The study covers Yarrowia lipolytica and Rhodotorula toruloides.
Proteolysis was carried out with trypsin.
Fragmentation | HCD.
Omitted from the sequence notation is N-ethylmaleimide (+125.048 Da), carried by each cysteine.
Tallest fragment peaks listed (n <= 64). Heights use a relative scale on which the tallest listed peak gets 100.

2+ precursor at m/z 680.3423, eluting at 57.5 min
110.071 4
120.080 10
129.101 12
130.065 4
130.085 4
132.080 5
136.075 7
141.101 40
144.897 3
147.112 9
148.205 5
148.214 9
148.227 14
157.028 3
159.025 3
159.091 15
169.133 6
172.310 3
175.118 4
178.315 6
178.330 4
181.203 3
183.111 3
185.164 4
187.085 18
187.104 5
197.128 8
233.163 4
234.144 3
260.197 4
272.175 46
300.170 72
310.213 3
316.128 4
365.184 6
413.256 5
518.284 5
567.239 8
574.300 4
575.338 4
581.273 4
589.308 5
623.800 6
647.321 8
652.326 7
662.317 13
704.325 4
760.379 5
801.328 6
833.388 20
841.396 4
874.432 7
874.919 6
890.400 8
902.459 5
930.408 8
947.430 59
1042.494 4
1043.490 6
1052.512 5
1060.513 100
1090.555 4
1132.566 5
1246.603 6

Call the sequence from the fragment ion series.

Precursor (2+) at m/z 680.3423: neutral mass 1358.670 Da.

y ladder, starting at 19.018 for water plus a proton, read from the C-terminus:
y1 147.112: +128.094 = K
y2 260.197: +113.085 = L/I
y4 518.284: +258.087 = possibly E + E
y5 647.321: +129.037 = E
y(n) 833.388: +186.067 = a mass that would fit W, or A + D, or E + G
y(n) 947.430: +114.042 = N
y(n) 1060.513: +113.083 = L/I
y(n) 1246.603: +186.090 = W
Final y -> MH+: 113.07 = L/I

b ladder, read from the N-terminal end, beginning with a proton (1.007):
b2 300.170: +299.163 = a mass that would fit L/I + W
b3 413.256: +113.086 = L/I

Partial sequence: LWLN(186.067 Da)E(258.087 Da)LK. L is written for L/I.

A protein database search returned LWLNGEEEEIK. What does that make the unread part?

- GE: calculated 186.064, observed 186.067
- EE: calculated 258.085, observed 258.087
The whole peptide comes to 1358.672 Da, against 1358.670 measured.

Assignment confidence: firm
Marked peaks: 129.10 y1-H2O, 130.09 y1-NH3, 147.11 y1, 159.09 immonium W, 260.20 y2, 272.18 a2, 300.17 b2, 413.26 b3, 518.28 y4, 623.80 y10(2+), 647.32 y5, 833.39 y7, 930.41 y8-NH3, 947.43 y8, 1042.49 y9-H2O, 1043.49 y9-NH3, 1060.51 y9, 1246.60 y10